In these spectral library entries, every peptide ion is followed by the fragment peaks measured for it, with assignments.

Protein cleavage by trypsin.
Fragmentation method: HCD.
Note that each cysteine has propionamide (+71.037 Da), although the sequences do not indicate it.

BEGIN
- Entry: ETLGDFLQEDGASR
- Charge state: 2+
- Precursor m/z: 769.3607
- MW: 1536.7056
110.071 | 52
115.086 | 73
120.081 | 693 imm. F
122.081 | 117
129.066 | 62 internal GA
129.102 | 464
130.087 | 115
136.076 | 387
140.070 | 127
141.102 | 76
143.081 | 57
143.118 | 109 internal LG-CO
147.113 | 226
155.081 | 66
157.133 | 61
158.092 | 66 y1-NH3
159.091 | 69
169.097 | 62
169.132 | 73
171.112 | 159 internal LG
173.091 | 73
173.128 | 62
175.119 | 396 y1
181.097 | 57
183.149 | 59
185.092 | 209
185.164 | 91
187.070 | 74
187.107 | 55
187.144 | 163 internal TL-CO
195.076 | 171
197.127 | 105 internal TL-H2O
199.107 | 71
199.180 | 114
200.139 | 122
201.086 | 67
201.123 | 123
203.102 | 186 a2
212.102 | 69
213.087 | 616 b2-H2O
214.653 | 96
215.138 | 136 internal TL
226.118 | 85
227.174 | 76
228.134 | 72
229.118 | 105
231.097 | 304 b2
233.164 | 90 internal FL-CO
235.107 | 125 internal DF-CO
240.133 | 54
243.133 | 63
244.165 | 77
245.125 | 60 y2-NH3
260.196 | 56
261.158 | 82 internal FL
262.150 | 145 y2
263.101 | 69 internal DF
272.124 | 53
280.164 | 141
286.139 | 438 internal LGD
298.175 | 90
308.160 | 216
320.121 | 103 internal GDF
326.172 | 306 b3-H2O
332.106 | 61
383.192 | 140 b4-H2O
387.194 | 54
390.209 | 726 y4
396.190 | 54
402.211 | 96
405.211 | 89
433.210 | 110 internal LGDF
452.212 | 89
480.204 | 72
498.218 | 400 b5-H2O
505.235 | 368 y5
516.233 | 66 b5
616.265 | 67 y6-H2O
617.281 | 76
634.276 | 558 y6
645.287 | 133 b6-H2O
674.359 | 60
744.315 | 129
745.310 | 197 y7-NH3
760.412 | 66
762.335 | 1000 y7
788.392 | 87
840.383 | 52
859.407 | 64
875.421 | 699 y8
944.533 | 56
1015.551 | 74
1022.491 | 570 y9
1047.510 | 61
1137.521 | 251 y10
1177.513 | 63 y11-NH3
1194.536 | 712 y11
1307.634 | 135 y12
1308.620 | 102
1312.724 | 84
END
ID confidence: 0.99

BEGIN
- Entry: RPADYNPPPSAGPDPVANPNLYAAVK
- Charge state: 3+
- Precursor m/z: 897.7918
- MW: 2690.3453
185.165 | 59
197.128 | 78 internal PV
200.102 | 116
200.138 | 70 internal NL-CO
201.123 | 89
202.082 | 224
213.087 | 159 internal PD
226.119 | 77 internal AGP
228.134 | 72 internal NL
260.088 | 58
268.165 | 55 internal PVA
270.108 | 101 internal GPD
270.144 | 67
284.125 | 66 internal PAD
292.128 | 79
297.155 | 201
298.138 | 60
315.166 | 343
341.145 | 61 internal AGPD
382.208 | 88 internal PVAN
386.203 | 88
388.255 | 71 y4
395.156 | 79
407.696 | 93 b7^2+
416.298 | 65
423.149 | 60
440.224 | 102 b4
456.221 | 67 b8^2+
508.243 | 70
545.339 | 72
551.322 | 59 y5
603.285 | 85 b5
622.285 | 86
628.853 | 235 y12^2+
688.348 | 58
689.338 | 77 a6
700.310 | 59 b6-NH3
709.331 | 64 b14-H2O^2+
717.330 | 1000 b6
811.388 | 79
814.388 | 154 b7
816.387 | 79 b16^2+
843.397 | 96 b17-NH3^2+
866.431 | 58
869.426 | 64
870.411 | 60
875.500 | 455 y8
876.515 | 149
911.427 | 109 b8
915.467 | 54
916.496 | 88
939.477 | 68 y19^2+
943.429 | 113
967.445 | 65
976.454 | 66
988.007 | 60 y20^2+
988.516 | 84 y20^2+ isotope
989.541 | 284 y9
990.562 | 112
998.458 | 70
998.939 | 70
1007.463 | 75
1013.467 | 66
1056.990 | 62
1057.489 | 91
1060.579 | 391 y10
1080.504 | 67
1086.492 | 75
1088.985 | 97
1095.516 | 153 b10
1112.507 | 64
1121.517 | 57
1132.573 | 94
1138.564 | 137 a11
1144.513 | 87
1156.533 | 79
1157.039 | 132
1159.630 | 68 y11
1163.578 | 68
1164.582 | 93
1165.611 | 61
1166.564 | 317 b11
1188.547 | 113
1193.537 | 86
1194.545 | 177
1195.565 | 114
1201.599 | 57
1223.579 | 369 b12
1256.705 | 335 y12
1257.684 | 149
1258.531 | 261
1279.616 | 56
1371.669 | 90
1380.662 | 68
1435.655 | 390 b14
1468.756 | 151 y14
1521.703 | 62
1525.764 | 60
1566.645 | 66
1685.775 | 55 b17-NH3
END
ID confidence: 0.99

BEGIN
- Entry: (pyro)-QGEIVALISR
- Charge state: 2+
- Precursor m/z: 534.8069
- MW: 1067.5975
74.060 | 22
76.622 | 11
84.045 | 83 a1
84.081 | 118
86.091 | 30
86.097 | 1000 imm. L/I
86.103 | 30
87.056 | 17
94.055 | 10
101.071 | 38 imm. Q
102.055 | 63 imm. E
110.071 | 14
112.087 | 13 imm. R-NH3
112.776 | 11
120.081 | 164
129.102 | 121
130.050 | 26
130.065 | 38
130.086 | 52
135.321 | 11
136.075 | 75
141.066 | 13 a2
142.109 | 20
143.118 | 19 internal VA-CO
146.061 | 16
147.113 | 78
155.081 | 24
157.134 | 36 internal AL-CO
158.093 | 18 y1-NH3
159.077 | 13
159.091 | 19
159.113 | 27
169.061 | 15 b2
169.098 | 17
169.134 | 20
170.060 | 12
171.112 | 24 internal VA
174.054 | 16
175.119 | 119 y1
183.112 | 25 internal IS-H2O
183.149 | 221
185.128 | 33 internal AL
185.165 | 64 internal IV-CO
187.108 | 14
187.144 | 98
191.081 | 13
197.128 | 34
198.928 | 13
199.179 | 15
201.123 | 36 internal IS
205.157 | 12
211.144 | 145
212.144 | 12
213.158 | 31 internal IV
215.138 | 30
216.324 | 25
218.149 | 23
240.134 | 15
242.153 | 13
245.125 | 40 y2-NH3
258.142 | 11
262.151 | 114 y2
270.106 | 17 a3
276.157 | 16
284.198 | 22 internal IVA
294.182 | 13
298.103 | 91 b3
310.212 | 44
358.211 | 24 y3-NH3
365.182 | 62
375.234 | 170 y3
383.191 | 219 a4
411.187 | 202 b4
436.218 | 18
482.258 | 44 a5
488.319 | 136 y4
510.255 | 118 b5
537.265 | 26
559.355 | 620 y5
576.299 | 21
581.292 | 70 b6
608.302 | 22
639.003 | 13
647.331 | 40
658.424 | 293 y6
668.301 | 19
760.421 | 60
859.486 | 76
910.929 | 13
962.723 | 15
972.568 | 23
END
ID confidence: 0.99